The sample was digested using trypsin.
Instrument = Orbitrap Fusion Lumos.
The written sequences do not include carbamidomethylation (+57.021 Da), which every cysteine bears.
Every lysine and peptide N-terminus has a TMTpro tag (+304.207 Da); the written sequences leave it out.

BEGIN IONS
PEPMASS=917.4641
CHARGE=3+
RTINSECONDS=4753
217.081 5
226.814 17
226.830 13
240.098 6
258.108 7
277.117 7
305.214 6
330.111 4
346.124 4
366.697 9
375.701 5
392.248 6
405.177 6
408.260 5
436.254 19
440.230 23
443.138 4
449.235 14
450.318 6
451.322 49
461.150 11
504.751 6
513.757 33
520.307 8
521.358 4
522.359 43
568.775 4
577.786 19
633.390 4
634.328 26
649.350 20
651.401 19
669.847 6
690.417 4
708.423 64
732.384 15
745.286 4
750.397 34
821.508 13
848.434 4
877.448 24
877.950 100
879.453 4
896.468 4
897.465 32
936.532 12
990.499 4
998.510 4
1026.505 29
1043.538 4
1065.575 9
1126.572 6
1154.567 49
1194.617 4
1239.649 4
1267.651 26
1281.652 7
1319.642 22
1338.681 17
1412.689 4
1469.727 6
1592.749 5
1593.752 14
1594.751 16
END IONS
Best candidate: SQETFEQIAMSEEDLGEAK
Probability correct: 0.99
Other candidates: none
Elemental formula: C105[13C]14H190N24[15N]4O43S
Calculated monoisotopic mass: 2749.3613 Da
Mass error: +3.3 ppm
Matched intensity: 57%
Bonds covered: 18 of 18
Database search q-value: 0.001
Source protein: Elongation factor P (efp, Q6MKB4)
Neutral mass: 2749.370 Da
Peptide ends: one end was not made by the enzyme
Peaks accounted for:
451.32 → y1
522.36 → y2
651.40 → y3
708.42 → y4
821.51 → y5
936.53 → y6
1065.58 → y7
1194.62 → y8
1281.65 → y9
1412.69 → y10
392.25 → b1
520.31 → b2
649.35 → b3
750.40 → b4
897.47 → b5
1026.51 → b6
1154.57 → b7
1267.65 → b8
1338.68 → b9
1469.73 → b10
633.39 → y3-H2O
690.42 → y4-H2O
732.38 → b4-H2O
879.45 → b5-H2O
998.51 → a6
1126.57 → a7
1239.65 → a8
217.08 → internal SE
240.10 → internal QE-H2O
258.11 → internal QE
277.12 → internal FE
346.12 → internal SEE
405.18 → internal FEQ
461.15 → internal SEED
305.21 → tag ion